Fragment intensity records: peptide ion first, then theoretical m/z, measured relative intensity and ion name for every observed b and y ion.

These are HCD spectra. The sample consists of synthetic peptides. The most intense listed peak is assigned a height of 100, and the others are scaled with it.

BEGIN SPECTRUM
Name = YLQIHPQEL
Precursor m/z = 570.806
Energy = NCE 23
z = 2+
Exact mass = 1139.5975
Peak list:
132.1019; 6 y1
261.1445; 2 y2
277.1547; 42 b2
389.2031; 1 y3
405.2133; 21 b3
432.7323; 7 y7²⁺
440.7374; 2 b7²⁺
486.2558; 34 y4
489.2744; 7 y8²⁺
505.2587; 21 b8²⁺
518.2973; 4 b4
623.3148; 17 y5
655.3562; 18 b5
736.3988; 27 y6
864.4574; 100 y7
880.4676; 14 b7
977.5414; 20 y8
1009.5101; 11 b8
END SPECTRUM

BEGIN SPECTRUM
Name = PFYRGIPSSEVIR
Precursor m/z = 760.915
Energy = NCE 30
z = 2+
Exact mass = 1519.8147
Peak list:
175.1190; 100 y1
245.1284; 22 b2
288.2030; 9 y2
387.2714; 42 y3
408.1918; 9 b3
557.3224; 7 y10²⁺
564.2929; 32 b4
567.7825; 35 b10²⁺
617.3168; 30 b11²⁺
638.8541; 14 y11²⁺
690.3781; 9 y6
712.3882; 16 y12²⁺
734.3984; 30 b6
787.4308; 87 y7
900.5149; 6 y8
957.5364; 62 y9
1134.5579; 57 b10
1233.6262; 26 b11
1346.7103; 35 b12
END SPECTRUM

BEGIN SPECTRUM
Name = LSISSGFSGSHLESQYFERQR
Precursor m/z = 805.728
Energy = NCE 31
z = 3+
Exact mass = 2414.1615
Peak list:
175.1190; 7 y1
201.1234; 24 b2
303.1775; 2 y2
401.2395; 2 b4
459.2786; 4 y3
557.2755; 2 y8²⁺
621.7968; 1 y9²⁺
678.3387; 4 y10²⁺
695.3359; 2 b14²⁺
746.8682; 6 y11²⁺
790.3842; 5 y12²⁺
818.8950; 15 y13²⁺
862.4109; 35 y14²⁺
898.4530; 1 y6
935.9452; 16 y15²⁺
964.4559; 47 y16²⁺
1007.9719; 48 y17²⁺
1026.5116; 2 y7
1051.4879; 100 y18²⁺
1108.0300; 14 y19²⁺
1113.5436; 4 y8
1151.5460; 15 y20²⁺
1242.5862; 1 y9
END SPECTRUM

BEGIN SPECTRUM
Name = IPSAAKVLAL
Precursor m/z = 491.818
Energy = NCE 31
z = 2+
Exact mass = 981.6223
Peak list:
132.1019; 14 y1
203.1390; 12 y2
211.1441; 11 b2
284.6763; 2 b6²⁺
298.1761; 2 b3
334.2105; 4 b7²⁺
435.2764; 100 y9²⁺
440.2504; 3 b5
543.3865; 4 y5
568.3453; 2 b6
614.4236; 7 y6
667.4138; 15 b7
685.4607; 13 y7
772.4927; 34 y8
869.5455; 13 y9
END SPECTRUM

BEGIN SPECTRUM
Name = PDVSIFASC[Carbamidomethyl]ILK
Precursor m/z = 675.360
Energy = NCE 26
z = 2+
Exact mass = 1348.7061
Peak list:
147.1128; 13 y1
213.0870; 74 b2
260.1969; 12 y2
312.1554; 52 b3
399.1874; 31 b4
512.2715; 16 b5
533.3116; 14 y4
620.3436; 22 y5
659.3399; 11 b6
691.3807; 37 y6
730.3770; 4 b7
838.4492; 100 y7
951.5332; 34 y8
1038.5652; 76 y9
1137.6337; 32 y10
1252.6606; 19 y11
END SPECTRUM

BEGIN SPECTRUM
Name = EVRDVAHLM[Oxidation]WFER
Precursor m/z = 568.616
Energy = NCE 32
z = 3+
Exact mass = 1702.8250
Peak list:
175.1190; 47 y1
226.1186; 2 y3²⁺
304.1616; 4 y2
385.2194; 5 b3
392.6760; 3 y5²⁺
404.2090; 85 b7²⁺
449.2180; 5 y6²⁺
451.2299; 20 y3
460.7511; 32 b8²⁺
500.2463; 13 b4
517.7474; 16 y7²⁺
534.2687; 21 b9²⁺
553.2660; 5 y8²⁺
599.3148; 7 b5
602.8002; 5 y9²⁺
627.3084; 9 b10²⁺
637.3093; 59 y4
660.3137; 8 y10²⁺
670.3519; 100 b6
700.8427; 2 b11²⁺
765.3639; 6 b12²⁺
784.3447; 34 y5
807.4108; 39 b7
897.4287; 21 y6
920.4948; 4 b8
END SPECTRUM

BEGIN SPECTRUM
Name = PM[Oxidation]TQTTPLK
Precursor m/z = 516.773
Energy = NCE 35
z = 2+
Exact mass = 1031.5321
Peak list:
147.1128; 100 y1
245.0954; 48 b2
260.1969; 8 y2
346.1431; 12 b3
357.2496; 65 y3
474.2017; 10 b4
559.3450; 14 y5
575.2494; 9 b5
676.2971; 11 b6
788.4512; 67 y7
935.4866; 25 y8
END SPECTRUM

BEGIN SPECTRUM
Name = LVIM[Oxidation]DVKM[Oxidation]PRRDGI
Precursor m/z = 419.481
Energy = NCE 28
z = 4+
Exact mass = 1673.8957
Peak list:
132.1019; 1 y1
189.1234; 1 y2
213.1598; 16 b2
326.2438; 1 b3
357.2063; 1 y6²⁺
363.2062; 8 y9³⁺
401.5485; 1 y10³⁺
430.7240; 2 y7²⁺
450.5603; 30 y11³⁺
457.9248; 1 b11³⁺
488.2550; 100 y12³⁺
494.7715; 10 y8²⁺
515.2743; 1 b13³⁺
521.2778; 36 y13³⁺
544.3057; 11 y9²⁺
588.3062; 1 b5
601.8192; 40 y10²⁺
675.3369; 42 y11²⁺
731.8789; 4 y12²⁺
END SPECTRUM

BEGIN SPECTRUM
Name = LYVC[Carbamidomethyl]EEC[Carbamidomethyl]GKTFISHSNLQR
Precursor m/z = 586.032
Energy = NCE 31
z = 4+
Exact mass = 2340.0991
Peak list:
175.1190; 12 y1
277.1547; 49 b2
376.2231; 3 b3
377.7014; 11 y6²⁺
416.2616; 2 y3
421.2174; 12 y7²⁺
477.7594; 5 y8²⁺
516.5964; 2 y13³⁺
530.3045; 7 y4
551.2936; 4 y9²⁺
559.6106; 5 y14³⁺
601.8174; 9 y10²⁺
602.6248; 11 y15³⁺
617.3365; 34 y5
655.9684; 100 y16³⁺
665.8649; 2 y11²⁺
688.9911; 70 y17³⁺
694.3757; 14 y12²⁺
743.3456; 17 y18³⁺
754.3954; 13 y6
774.3910; 20 y13²⁺
794.3627; 3 b13²⁺
838.9123; 24 y14²⁺
841.4275; 27 y7
903.4336; 40 y15²⁺
954.5115; 7 y8
983.4489; 28 y16²⁺
1101.5800; 3 y9
1202.6277; 4 y10
END SPECTRUM

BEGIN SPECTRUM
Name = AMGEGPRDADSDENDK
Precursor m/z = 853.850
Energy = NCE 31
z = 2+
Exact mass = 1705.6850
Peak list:
147.1128; 35 y1
203.0849; 19 b2
262.1397; 86 y2
376.1827; 23 y3
505.2253; 69 y4
659.7789; 85 y12²⁺
707.2842; 42 y6
752.8110; 61 y14²⁺
814.3512; 17 b8
1000.4153; 100 b10
1202.4742; 85 b12
1331.5168; 28 b13
1445.5598; 24 b14
1560.5867; 35 b15
END SPECTRUM

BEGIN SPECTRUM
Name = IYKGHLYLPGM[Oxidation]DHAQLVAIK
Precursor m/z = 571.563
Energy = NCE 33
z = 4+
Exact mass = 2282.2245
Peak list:
147.1128; 64 y1
260.1969; 29 y2
277.1547; 22 b2
331.2340; 27 y3
356.7107; 13 b6²⁺
430.3024; 3 y4
432.5641; 20 y12³⁺
438.2423; 20 b7²⁺
440.2742; 4 y8²⁺
494.7844; 11 b8²⁺
543.3865; 4 y5
571.8215; 21 b10²⁺
580.9557; 13 b15³⁺
599.3300; 49 b5
599.8161; 12 y11²⁺
627.0013; 3 y17³⁺
648.3425; 100 y12²⁺
669.6996; 21 y18³⁺
671.4450; 4 y6
704.8845; 10 y13²⁺
712.4141; 39 b6
724.0541; 12 y19³⁺
742.4822; 9 y7
786.4161; 8 y14²⁺
842.9582; 4 y15²⁺
870.9299; 14 b15²⁺
875.4774; 43 b7
927.4720; 9 b16²⁺
988.5615; 8 b8
1085.5775; 4 y19²⁺
1295.6776; 4 y12
END SPECTRUM

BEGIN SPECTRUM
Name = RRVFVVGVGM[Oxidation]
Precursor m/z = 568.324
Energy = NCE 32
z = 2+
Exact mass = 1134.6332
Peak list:
166.0532; 86 y1
223.0747; 86 y2
313.2095; 7 b2
322.1431; 8 y3
329.7110; 26 b5²⁺
379.1646; 7 y4
379.2452; 31 b6²⁺
407.7560; 100 b7²⁺
457.2902; 51 b8²⁺
485.8009; 42 b9²⁺
END SPECTRUM

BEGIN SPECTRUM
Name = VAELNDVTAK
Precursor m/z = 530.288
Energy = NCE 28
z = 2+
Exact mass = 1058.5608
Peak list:
147.1128; 4 y1
171.1128; 68 b2
218.1499; 6 y2
300.1554; 27 b3
319.1976; 20 y3
324.1716; 2 y6²⁺
380.7136; 1 y7²⁺
413.2395; 3 b4
418.2660; 9 y4
445.2349; 5 y8²⁺
480.7535; 7 y9²⁺
533.2930; 10 y5
642.3093; 1 b6
647.3359; 46 y6
760.4199; 53 y7
889.4625; 100 y8
960.4996; 62 y9
END SPECTRUM

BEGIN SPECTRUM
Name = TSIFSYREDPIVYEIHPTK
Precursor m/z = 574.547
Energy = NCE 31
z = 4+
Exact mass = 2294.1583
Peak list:
147.1128; 19 y1
173.1103; 2 y3²⁺
189.0870; 52 b2
248.1605; 5 y2
298.1818; 4 y5²⁺
302.1711; 8 b3
345.2133; 54 y3
362.7030; 2 y6²⁺
399.5606; 3 y10³⁺
444.2347; 39 y7²⁺
482.2722; 22 y4
493.7689; 27 y8²⁺
550.2563; 6 b9²⁺
595.3562; 23 y5
598.8373; 10 y10²⁺
616.3160; 10 y15³⁺
655.3248; 5 b11²⁺
665.3388; 26 y16³⁺
683.3423; 4 b17³⁺
703.0334; 14 y17³⁺
704.8590; 4 b12²⁺
724.3988; 39 y6
887.4622; 100 y7
923.9703; 22 y15²⁺
986.5306; 51 y8
997.5045; 19 y16²⁺
1099.5055; 4 b9
1196.6674; 3 y10
END SPECTRUM